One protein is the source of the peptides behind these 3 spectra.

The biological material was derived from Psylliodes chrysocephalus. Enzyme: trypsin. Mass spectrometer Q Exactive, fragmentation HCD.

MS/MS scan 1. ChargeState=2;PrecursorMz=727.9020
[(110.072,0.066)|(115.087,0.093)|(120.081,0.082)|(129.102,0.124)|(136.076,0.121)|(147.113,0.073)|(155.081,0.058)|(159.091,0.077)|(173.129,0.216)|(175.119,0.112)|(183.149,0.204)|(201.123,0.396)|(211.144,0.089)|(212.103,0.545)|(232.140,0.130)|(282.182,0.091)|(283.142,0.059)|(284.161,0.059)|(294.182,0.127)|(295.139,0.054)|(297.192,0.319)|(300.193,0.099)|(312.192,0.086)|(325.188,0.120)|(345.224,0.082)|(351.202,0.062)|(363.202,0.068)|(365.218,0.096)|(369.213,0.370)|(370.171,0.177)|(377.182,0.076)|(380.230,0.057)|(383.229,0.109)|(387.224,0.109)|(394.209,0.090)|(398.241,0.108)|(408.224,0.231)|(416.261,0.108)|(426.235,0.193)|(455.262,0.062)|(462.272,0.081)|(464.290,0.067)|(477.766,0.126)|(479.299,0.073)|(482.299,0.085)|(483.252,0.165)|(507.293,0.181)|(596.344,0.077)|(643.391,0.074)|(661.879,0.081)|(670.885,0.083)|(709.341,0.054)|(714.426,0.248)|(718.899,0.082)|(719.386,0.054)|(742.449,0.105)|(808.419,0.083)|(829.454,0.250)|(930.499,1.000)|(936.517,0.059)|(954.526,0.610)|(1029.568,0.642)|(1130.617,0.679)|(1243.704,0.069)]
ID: GGPLTVTDANLALGR (prob. 0.99)
Identified fragments:
y1 175.119
y2 232.140
y3 345.224
y4 416.261
y6 643.391
y7 714.426
y8 829.454
y9 930.499
y10 1029.568
y11 1130.617
y12 1243.704
y13++ 670.885
b3 212.103
b4 325.188
b5 426.235
y13-H2O++ 661.879
b5-H2O 408.224
b6-H2O 507.293
a4 297.192
a5 398.241
parent-H2O++ 718.899
parent-NH3++ 719.386
int(GP) 155.081
int(TV-CO) 173.129
int(PL-CO) 183.149
int(TV) 201.123
int(PL) 211.144
int(PLT-H2O) 294.182
int(PLT) 312.192
int(GPLT) 369.213

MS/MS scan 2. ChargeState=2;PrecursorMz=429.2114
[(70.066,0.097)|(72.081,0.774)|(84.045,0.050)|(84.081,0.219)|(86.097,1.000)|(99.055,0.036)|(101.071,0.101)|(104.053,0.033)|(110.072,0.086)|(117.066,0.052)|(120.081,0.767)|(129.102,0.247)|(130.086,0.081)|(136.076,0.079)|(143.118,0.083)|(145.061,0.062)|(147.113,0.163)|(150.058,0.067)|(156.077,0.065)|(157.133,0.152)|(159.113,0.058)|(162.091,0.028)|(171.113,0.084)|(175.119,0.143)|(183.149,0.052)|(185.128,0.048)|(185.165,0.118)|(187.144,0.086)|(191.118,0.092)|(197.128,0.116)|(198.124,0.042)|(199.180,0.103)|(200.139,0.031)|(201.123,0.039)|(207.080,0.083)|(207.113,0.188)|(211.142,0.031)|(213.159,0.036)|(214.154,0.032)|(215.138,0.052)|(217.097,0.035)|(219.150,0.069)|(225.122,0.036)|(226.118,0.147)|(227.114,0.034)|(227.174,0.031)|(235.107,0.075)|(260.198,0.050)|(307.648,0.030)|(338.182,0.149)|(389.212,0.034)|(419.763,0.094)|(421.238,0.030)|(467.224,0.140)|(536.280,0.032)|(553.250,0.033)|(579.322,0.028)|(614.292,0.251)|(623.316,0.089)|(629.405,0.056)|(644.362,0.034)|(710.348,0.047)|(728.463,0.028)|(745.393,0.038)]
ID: GSVFEYR (prob. 0.98)
Identified fragments:
y1 175.119
y2 338.182
y3 467.224
y4 614.292
y4++ 307.648
b2 145.061
b3-H2O 226.118
a2 117.066
imm V 72.081
imm E-H2O 84.045
imm F 120.081
imm Y 136.076

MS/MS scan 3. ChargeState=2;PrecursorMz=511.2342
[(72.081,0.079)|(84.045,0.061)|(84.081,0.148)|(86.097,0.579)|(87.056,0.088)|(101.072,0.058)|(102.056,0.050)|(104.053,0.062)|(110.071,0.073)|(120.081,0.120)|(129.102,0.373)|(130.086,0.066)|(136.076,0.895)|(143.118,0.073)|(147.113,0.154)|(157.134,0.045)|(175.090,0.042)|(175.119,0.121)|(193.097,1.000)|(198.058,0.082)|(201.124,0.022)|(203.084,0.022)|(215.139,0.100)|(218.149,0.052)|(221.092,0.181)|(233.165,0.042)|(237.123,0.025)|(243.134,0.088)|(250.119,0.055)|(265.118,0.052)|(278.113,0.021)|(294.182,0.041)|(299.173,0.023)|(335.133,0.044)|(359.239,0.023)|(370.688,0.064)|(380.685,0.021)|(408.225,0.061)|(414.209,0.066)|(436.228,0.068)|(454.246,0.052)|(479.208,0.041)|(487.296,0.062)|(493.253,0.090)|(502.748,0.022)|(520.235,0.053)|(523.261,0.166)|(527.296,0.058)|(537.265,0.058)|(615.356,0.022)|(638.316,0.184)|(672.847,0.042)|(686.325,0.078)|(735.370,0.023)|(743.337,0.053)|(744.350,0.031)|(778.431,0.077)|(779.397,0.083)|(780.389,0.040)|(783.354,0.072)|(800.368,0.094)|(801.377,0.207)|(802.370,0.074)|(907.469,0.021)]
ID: GYYTENFK (prob. 0.99)
Identified fragments:
y1 147.113
y2 294.182
y3 408.225
y4 537.265
y5 638.316
y6 801.377
b2 221.092
y1-H2O 129.102
y1-NH3 130.086
y4-NH3 520.235
b2-H2O 203.084
a2 193.097
int(YT-CO) 237.123
int(YT) 265.118
imm E-H2O 84.045
imm K-NH3 84.081
imm N 87.056
imm E 102.056
imm F 120.081
imm Y 136.076

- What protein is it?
  5-oxoprolinase (PSYICH_LOCUS11104, A0A9P0D7I7).

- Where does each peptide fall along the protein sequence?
  GGPLTVTDANLALGR (394-408), GYYTENFK (546-553), GSVFEYR (1278-1284).

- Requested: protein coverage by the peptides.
  A total of 30 of 1290 residues (2%).